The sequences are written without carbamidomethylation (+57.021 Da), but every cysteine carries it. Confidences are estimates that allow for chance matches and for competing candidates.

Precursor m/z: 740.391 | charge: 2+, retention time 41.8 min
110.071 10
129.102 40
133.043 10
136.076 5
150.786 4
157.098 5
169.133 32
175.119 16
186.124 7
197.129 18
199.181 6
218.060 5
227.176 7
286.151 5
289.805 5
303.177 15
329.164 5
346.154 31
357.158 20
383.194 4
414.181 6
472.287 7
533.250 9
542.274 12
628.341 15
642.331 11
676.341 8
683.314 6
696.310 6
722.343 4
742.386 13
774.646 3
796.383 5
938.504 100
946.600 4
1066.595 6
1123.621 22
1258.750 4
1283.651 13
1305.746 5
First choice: PVCGKPVNPVEQR - secure
Molecular formula: C63H106N20O19S | Calculated monoisotopic mass: 1478.7664 Da | Share of listed intensity explained: 71% | Backbone bonds with an ion: 8 of 12 | Order not fixed by the main ion series: P1-V2, P6-V7, P9-E11
Fragment ions: 938.50 y8, 169.13 a2, 346.15 CGK internal, 1123.62 y10, 357.16 b3, 197.13 b2, 175.12 y1, 628.34 y5, 303.18 y2, 1283.65 y11, 742.39 y6, 542.27 b5, 642.33 y11^2, 133.04 immonium C(cam), 186.12 GK internal, 414.18 b4, 1066.60 y9, 218.06 CG internal, 286.15 y2-17, 329.16 a3

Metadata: The sample was taken from Homo sapiens. Sample details: clinical group: histologically normal; time: adult; material: gallbladder; extract: basic reversed-phase peptide fractionation; method: basic reversed-phase fractionation, LTQ Orbitrap Elite; fraction: 07. Spectra were acquired by HCD fragmentation.